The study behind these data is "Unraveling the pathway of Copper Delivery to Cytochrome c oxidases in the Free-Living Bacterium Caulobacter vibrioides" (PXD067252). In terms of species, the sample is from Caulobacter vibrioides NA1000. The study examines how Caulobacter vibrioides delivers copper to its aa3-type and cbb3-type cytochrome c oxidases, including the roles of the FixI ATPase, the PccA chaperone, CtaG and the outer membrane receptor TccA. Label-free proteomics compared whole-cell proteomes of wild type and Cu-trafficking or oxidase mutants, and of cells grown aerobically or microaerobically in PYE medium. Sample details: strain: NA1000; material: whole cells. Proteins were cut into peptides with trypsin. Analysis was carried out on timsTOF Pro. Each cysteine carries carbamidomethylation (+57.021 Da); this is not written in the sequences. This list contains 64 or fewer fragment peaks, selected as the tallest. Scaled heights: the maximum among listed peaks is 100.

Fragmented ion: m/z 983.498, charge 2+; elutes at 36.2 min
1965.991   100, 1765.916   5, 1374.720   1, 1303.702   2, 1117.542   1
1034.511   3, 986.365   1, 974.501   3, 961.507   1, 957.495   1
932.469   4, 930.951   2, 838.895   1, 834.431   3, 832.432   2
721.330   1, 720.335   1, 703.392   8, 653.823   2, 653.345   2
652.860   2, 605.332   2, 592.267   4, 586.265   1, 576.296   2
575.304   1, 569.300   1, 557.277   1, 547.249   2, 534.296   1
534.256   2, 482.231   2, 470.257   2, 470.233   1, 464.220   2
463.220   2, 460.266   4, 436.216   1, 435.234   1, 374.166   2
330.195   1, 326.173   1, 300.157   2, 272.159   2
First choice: AEVYEAGLVTTEKDWVR
Est. probability: 0.99
Mods: none
Chemical formula: C88H136N22O29
Calculated monoisotopic mass: 1964.9844 Da
Share of listed intensity explained: 77%
From protein: Tetraacyldisaccharide 4'-kinase (lpxK, B8GYH3)
Protein positions: 286-302
Precursor neutral mass: 1964.981 Da
Stretches of unproven order: A1-E2, G7-V9, W15-R17
Annotated peaks: 272.159 a3, 300.157 b3, 460.266 y3, 463.220 b4, 557.277 y4-H2O, 575.304 y4, 592.267 b5, 703.392 y5, 832.432 y6, 932.469 b9, 974.501 precursor-H2O²⁺, 1034.511 y8, 1303.702 y11, 1374.720 y12, 1765.916 y15, 1965.991 precursor